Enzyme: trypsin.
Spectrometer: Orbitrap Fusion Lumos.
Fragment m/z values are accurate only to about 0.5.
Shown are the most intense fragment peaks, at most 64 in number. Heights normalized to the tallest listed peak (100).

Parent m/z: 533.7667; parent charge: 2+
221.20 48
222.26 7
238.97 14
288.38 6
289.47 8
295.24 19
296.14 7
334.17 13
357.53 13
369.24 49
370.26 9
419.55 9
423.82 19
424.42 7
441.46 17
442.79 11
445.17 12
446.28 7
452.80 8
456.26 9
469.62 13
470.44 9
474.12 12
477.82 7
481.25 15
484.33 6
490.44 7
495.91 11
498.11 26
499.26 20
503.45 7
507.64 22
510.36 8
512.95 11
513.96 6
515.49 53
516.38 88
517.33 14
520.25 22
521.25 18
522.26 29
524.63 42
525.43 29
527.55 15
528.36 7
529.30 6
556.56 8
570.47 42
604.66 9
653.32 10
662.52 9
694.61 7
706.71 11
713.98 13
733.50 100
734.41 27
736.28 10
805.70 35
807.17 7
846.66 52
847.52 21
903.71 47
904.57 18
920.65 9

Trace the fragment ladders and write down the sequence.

A neutral mass of 1065.519 Da follows from the precursor at m/z 533.7667 with charge 2+.

Series: y; read from: C-terminus; start: water plus a proton (19.018):
y? 441.46: +422.44 = a gap of unknown composition
y? 570.47: +129.01 = E
y? 733.50: +163.03 = Y
y? 846.66: +113.16 = L/I
y? 903.71: +57.05 = G
MH+ minus the last y ion: 162.82 = Y

From a start of one proton (1.007), the b ions read from the N-terminal end:
b2 221.20: +220.19 = possibly G + Y
b? 920.65: +699.45 = a gap of unknown composition
From the last b ion to the whole peptide (MH+, less water): 127.87 = K/Q

Across the two ladders, b 920.65 to the complement of y 441.46: 294.58 = possibly F + F, or F + M(+15.99), or M + Y

These steps get as far as YGLYE(294.58 Da)(K/Q), leaving the gaps open. Any L could be I.

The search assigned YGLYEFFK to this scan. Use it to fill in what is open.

The gap of 294.58 is FF, calculated 294.137.
Its calculated mass is 1065.517 Da, and the precursor gives 1065.519.

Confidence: near certain
Assignments: 733.50 y(5), 846.66 y(6), 221.20 b(2), 903.71 y(7), 570.47 y(4), 524.63 parent-H2O^2, 734.41 y(5) M+1, 847.52 y(6) M+1, 904.57 y(7) M+1, 441.46 y(3), 920.65 b(7), 424.42 y(3)-NH3